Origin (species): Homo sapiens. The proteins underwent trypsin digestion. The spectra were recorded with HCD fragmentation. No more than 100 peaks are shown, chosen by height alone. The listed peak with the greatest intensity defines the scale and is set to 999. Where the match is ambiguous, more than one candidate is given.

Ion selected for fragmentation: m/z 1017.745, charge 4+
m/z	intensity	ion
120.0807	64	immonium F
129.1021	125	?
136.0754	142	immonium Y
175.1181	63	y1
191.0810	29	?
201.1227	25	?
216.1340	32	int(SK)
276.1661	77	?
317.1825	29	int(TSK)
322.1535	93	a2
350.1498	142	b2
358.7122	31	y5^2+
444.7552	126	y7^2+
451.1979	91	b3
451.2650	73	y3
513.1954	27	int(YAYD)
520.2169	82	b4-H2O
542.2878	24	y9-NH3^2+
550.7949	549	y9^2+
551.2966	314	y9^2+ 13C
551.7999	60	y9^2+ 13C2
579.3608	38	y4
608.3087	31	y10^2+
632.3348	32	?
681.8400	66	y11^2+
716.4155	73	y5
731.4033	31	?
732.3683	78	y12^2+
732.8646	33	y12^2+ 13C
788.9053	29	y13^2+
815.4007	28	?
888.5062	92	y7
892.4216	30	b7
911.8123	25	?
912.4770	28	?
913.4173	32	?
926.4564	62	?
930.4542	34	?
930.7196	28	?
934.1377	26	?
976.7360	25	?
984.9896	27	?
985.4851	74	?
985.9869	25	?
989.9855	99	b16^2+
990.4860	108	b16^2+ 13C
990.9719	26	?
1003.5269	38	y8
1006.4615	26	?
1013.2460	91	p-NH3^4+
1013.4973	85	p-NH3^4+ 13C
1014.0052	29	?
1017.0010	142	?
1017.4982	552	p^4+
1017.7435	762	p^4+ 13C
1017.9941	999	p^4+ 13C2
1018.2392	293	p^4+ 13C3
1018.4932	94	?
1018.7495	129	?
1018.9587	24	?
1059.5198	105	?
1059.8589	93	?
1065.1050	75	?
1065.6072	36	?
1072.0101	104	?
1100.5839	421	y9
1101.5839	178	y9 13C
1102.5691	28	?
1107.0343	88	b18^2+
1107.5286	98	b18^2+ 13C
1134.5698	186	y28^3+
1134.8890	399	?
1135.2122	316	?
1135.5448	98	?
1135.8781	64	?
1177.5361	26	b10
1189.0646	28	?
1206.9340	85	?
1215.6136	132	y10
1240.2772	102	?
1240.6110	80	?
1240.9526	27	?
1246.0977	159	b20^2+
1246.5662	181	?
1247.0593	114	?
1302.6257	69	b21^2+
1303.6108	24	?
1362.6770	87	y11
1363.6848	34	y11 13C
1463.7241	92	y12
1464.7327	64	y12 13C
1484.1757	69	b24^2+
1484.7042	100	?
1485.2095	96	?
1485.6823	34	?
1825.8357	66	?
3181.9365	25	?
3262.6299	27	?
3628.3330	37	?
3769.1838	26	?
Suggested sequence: YWTSKPEPSTREQFLQYAYDITFDPDTAHKYLR as its M+1 isotope
Match confidence: 0.90
PTMs: none | Formula: C188H268N46O56 | Intensity explained: 67% | Protein: Tripartite motif-containing protein 16 (TRIM16, O95361) | Taxon: Homo sapiens | Order not shown by the fragments: Y1-W2, S4-K5, P6-E7, P8-T10, R11-Q16, Y17-A18, Y19-D20, T27-A28, Y31-L32